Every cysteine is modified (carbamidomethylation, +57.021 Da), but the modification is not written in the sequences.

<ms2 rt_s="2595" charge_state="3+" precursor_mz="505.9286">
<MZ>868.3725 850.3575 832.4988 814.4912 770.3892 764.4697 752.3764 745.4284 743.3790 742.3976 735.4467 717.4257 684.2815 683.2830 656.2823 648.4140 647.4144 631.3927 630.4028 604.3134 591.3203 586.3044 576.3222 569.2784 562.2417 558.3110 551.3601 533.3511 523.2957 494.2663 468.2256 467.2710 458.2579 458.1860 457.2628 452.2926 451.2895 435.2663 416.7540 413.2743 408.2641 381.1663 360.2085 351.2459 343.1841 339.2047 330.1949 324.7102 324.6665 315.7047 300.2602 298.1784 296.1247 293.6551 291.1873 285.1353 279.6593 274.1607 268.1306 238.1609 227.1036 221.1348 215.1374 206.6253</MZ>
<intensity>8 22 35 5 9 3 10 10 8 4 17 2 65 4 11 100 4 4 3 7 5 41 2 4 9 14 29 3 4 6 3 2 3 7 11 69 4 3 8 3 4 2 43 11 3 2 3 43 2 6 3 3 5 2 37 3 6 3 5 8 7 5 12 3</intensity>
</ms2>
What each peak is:
238.1609,y2 +GR(+6)
351.2459,y3 +L
452.2926,y4 +T
551.3601,y5 +V
648.4140,y6 +P
324.7102,y6++
735.4467,y7 +S
832.4988,y8 +P
416.7540,y8++
291.1873,b2 +R(+6)Q
458.1860,b3 +S(ph)
684.2815,b5 +PE
868.3725,b7 +PS
221.1348,y2-NH3
435.2663,y4-NH3
533.3511,y5-H2O
630.4028,y6-H2O
631.3927,y6-NH3
315.7047,y6-H2O++
814.4912,y8-H2O
274.1607,b2-NH3
360.2085,b3-H3PO4
457.2628,b4-H3PO4
586.3044,b5-H3PO4
293.6551,b5-H3PO4++
770.3892,b7-H3PO4
850.3575,b7-H2O
656.2823,a5
215.1374,internal-TL
227.1036,internal-PE
298.1784,internal-PVT
Best match: R(+6)QS(ph)PEPSPVTLGR(+6) [0.99]
PTMs: a heavy SILAC label on R1, phosphorylation on S3 and a heavy SILAC label on R13; Calculated monoisotopic mass: 1514.7645 Da; Precursor mass error: -0.4 ppm; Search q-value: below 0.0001; Species: Homo sapiens; Neutral mass: 1514.764 Da

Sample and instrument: Organism of origin: Homo sapiens. Experimental condition: strain: Jurkat (CD22BBz CAR clone) co-incubated with NALM6; material: cells; time: 15 min co-incubation; extract: phosphopeptides (TiO2 and Fe-NTA enrichment); fraction: high pH fraction 5. Proteins were cut into peptides with trypsin. Run on Q Exactive HF-X, fragmented with HCD.